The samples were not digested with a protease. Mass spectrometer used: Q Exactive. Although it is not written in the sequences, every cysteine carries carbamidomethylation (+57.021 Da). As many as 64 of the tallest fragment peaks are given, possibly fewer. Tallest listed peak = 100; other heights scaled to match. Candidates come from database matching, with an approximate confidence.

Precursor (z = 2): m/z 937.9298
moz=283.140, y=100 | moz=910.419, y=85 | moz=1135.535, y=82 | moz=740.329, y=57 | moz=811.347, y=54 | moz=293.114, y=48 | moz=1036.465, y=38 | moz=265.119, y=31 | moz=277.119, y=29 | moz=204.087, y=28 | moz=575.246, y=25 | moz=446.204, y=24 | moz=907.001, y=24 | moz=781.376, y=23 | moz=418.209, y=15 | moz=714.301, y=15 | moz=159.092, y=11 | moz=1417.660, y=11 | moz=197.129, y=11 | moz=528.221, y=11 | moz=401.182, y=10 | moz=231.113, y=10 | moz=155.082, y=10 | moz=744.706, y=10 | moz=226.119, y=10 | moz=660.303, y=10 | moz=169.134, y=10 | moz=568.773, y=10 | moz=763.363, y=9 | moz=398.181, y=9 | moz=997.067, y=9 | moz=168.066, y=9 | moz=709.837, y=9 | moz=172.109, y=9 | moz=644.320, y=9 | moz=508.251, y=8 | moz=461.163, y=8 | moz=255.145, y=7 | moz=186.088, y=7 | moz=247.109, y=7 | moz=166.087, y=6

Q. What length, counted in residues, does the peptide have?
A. Peptide length = 15 residues.

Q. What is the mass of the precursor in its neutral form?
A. 1873.845 Da [(m/z − 1.00728) × 2].

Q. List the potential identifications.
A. VPWNFHEPQPGQYEF
Reliability: 99%
Could also be: none found

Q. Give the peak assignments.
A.
  166.09 y1
  740.33 y6
  197.13 b2
  644.32 b5
  781.38 b6
  910.42 b7
  1135.54 b9
  1417.66 b12
  277.12 y2-18
  763.36 b6-18
  169.13 a2
  283.14 internal QPG
  398.18 internal PWN
  446.20 internal PGQY
  508.25 internal PQPGQ
  528.22 internal NFHE
  575.25 internal PGQYE
  811.35 internal PWNFHE
  159.09 imm(W)